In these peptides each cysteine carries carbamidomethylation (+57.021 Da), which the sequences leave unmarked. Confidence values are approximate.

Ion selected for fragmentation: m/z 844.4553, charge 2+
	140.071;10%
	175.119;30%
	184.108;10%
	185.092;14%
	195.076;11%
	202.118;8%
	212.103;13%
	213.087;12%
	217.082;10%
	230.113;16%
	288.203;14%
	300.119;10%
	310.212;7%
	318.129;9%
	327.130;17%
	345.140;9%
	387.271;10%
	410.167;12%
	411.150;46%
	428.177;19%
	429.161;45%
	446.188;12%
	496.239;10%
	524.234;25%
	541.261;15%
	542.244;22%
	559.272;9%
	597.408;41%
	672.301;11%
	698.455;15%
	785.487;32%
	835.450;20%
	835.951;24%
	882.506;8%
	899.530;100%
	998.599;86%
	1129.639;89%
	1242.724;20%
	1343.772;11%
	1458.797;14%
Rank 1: QTDTLMVNSTPIVIR
Assignment confidence: 99%
Mods: none
Elemental formula: C72H126N20O24S
Error: -0.8 ppm
Share of listed intensity explained: 85%
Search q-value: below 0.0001
Residues the ladder does not order: Q1-T2, P11-I12
Ions assigned:
175.119 y1
288.203 y2
387.271 y3
597.408 y5
698.455 y6
785.487 y7
899.530 y8
998.599 y9
1129.639 y10
1242.724 y11
1343.772 y12
1458.797 y13
230.113 b2
345.140 b3
446.188 b4
559.272 b5
882.506 y8-NH3
212.103 b2-H2O
213.087 b2-NH3
327.130 b3-H2O
428.177 b4-H2O
429.161 b4-NH3
541.261 b5-H2O
542.244 b5-NH3
672.301 b6-H2O
202.118 a2
835.450 p-H2O^2
217.082 internal TD
300.119 internal TDT-H2O
310.212 internal PIV
318.129 internal TDT
835.951 p-H2O^2 M+1

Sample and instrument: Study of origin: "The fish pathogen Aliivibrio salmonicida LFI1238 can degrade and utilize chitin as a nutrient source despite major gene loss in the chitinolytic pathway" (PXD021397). Source organism: Aliivibrio salmonicida LFI1238. The protein sample was treated with trypsin for digestion. Mass spectrometer: Q Exactive. Fragmentation method: HCD.